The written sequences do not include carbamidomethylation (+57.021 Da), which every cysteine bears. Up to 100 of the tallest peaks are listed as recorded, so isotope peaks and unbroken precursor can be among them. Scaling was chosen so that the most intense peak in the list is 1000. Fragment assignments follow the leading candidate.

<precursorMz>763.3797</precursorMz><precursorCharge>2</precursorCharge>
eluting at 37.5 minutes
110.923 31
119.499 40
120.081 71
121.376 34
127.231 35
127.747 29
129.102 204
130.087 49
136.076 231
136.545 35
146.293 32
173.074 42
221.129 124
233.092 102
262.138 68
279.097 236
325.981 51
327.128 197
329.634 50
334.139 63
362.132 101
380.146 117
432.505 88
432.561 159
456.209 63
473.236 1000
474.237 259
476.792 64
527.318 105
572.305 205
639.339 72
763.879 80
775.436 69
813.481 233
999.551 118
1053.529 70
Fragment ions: 262.138 y(2) +DK, 473.236 y(4) +PN, 572.305 y(5) +V, 813.481 y(7) +LK, 999.551 y(9) +GE, 279.097 b(2) +YD, 380.146 b(3) +T, 1053.529 b(9), 129.102 y(1)-H2O, 130.087 y(1)-NH3, 456.209 y(4)-NH3, 362.132 b(3)-H2O, 327.128 internal PND, 334.139 internal FGE, 120.081 F immonium, 136.076 Y immonium, 474.237 y(4) M+1
ID: YDTFGELKVPNDK
Confidence: 99%
Mods: none; Explained intensity: 73%; Source protein: Fumarate hydratase, mitochondrial (FH, P07954); Species: Homo sapiens; Observed mass: 1524.745 Da; Residues whose order the peaks leave open: Y1-D2, G5-E6, L7-K8, P10-N11, D12-K13

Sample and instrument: Species of origin: Homo sapiens. Acquired with HCD fragmentation.